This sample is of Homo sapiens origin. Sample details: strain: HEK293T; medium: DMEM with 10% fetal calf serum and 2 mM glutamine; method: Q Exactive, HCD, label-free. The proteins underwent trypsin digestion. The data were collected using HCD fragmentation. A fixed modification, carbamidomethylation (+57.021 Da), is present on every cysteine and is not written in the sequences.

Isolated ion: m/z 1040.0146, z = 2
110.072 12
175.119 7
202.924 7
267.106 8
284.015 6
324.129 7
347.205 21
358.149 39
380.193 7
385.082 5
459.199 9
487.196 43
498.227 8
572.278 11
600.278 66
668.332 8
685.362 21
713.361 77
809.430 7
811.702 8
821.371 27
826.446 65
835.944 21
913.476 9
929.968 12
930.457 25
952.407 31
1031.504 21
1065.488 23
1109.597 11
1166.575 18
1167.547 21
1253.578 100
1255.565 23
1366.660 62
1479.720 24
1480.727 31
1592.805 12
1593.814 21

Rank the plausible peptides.
YGHELLISTLM(ox)TNGADTAR (0.99)

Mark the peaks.
y(1) +R	175.119
y(3) +TA	347.205
y(9)	952.407
y(10) +L	1065.488
y(12) +ST	1253.578
y(13) +I	1366.660
y(14) +L	1479.720
y(15) +L	1592.805
y(17)++ +HE	929.968
b(3) +YGH	358.149
b(4) +E	487.196
b(5) +L	600.278
b(6) +L	713.361
b(7) +I	826.446
b(8) +S	913.476
y(6)-H2O	572.278
b(10)-H2O	1109.597
a(4)	459.199
a(6)	685.362
parent-NH3++	1031.504
internal HE	267.106
internal GHE	324.129
internal HEL	380.193
Imm-H	110.072
y(14) iso1	1480.727
y(15) iso1	1593.814